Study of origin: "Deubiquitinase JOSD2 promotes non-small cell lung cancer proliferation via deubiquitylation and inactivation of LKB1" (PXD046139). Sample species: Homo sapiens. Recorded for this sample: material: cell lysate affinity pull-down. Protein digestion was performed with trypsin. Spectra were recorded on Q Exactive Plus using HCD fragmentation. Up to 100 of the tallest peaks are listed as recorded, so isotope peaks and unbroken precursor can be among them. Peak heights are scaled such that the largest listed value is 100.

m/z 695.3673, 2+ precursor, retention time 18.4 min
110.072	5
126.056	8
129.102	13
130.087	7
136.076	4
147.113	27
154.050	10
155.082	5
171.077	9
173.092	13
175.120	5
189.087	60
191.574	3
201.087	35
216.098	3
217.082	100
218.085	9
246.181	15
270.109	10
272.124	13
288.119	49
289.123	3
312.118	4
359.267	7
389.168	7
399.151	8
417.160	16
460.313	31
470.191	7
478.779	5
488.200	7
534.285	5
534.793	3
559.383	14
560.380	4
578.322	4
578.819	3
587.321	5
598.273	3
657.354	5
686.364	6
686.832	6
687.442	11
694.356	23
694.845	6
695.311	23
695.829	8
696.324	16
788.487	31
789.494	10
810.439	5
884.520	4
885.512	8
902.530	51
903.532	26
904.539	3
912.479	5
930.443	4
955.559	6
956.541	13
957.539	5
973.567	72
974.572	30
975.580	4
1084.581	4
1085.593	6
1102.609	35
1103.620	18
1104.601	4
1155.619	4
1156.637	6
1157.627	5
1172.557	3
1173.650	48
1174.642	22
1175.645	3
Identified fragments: 147.113 = y1 +K, 246.181 = y2 +V, 359.267 = y3 +L, 460.313 = y4 +T, 559.383 = y5 +V, 687.442 = y6 +Q, 788.487 = y7 +T, 902.530 = y8 +N, 973.567 = y9 +A, 1102.609 = y10 +E, 1173.650 = y11 +A, 217.082 = b2 +SE, 288.119 = b3 +A, 417.160 = b4 +E, 488.200 = b5 +A, 129.102 = y1-H2O, 130.087 = y1-NH3, 884.520 = y8-H2O, 885.512 = y8-NH3, 955.559 = y9-H2O, 956.541 = y9-NH3, 478.779 = y9-NH3++, 1085.593 = y10-NH3, 578.322 = y11-H2O++, 270.109 = b3-H2O, 399.151 = b4-H2O, 470.191 = b5-H2O, 189.087 = a2, 389.168 = a4, 686.364 = precursor-H2O++, 173.092 = EA-CO internal, 201.087 = EA internal, 216.098 = NT internal, 272.124 = AEA internal, 218.085 = b2 13C, 289.123 = b3 13C, 578.819 = y11-H2O++ 13C, 789.494 = y7 13C, 903.532 = y8 13C, 904.539 = y8 13C2, 957.539 = y9-NH3 13C, 974.572 = y9 13C, 975.580 = y9 13C2, 1103.620 = y10 13C
Putative IDs:
  SEAEANTQVTLVK [0.99]
Modified residues: none
Formula: C58H100N16O23
Mass error: +3.8 ppm
Intensity explained: 79%
Protein: OTU domain-containing protein 3 (OTUD3, Q5T2D3)
Location: 379-391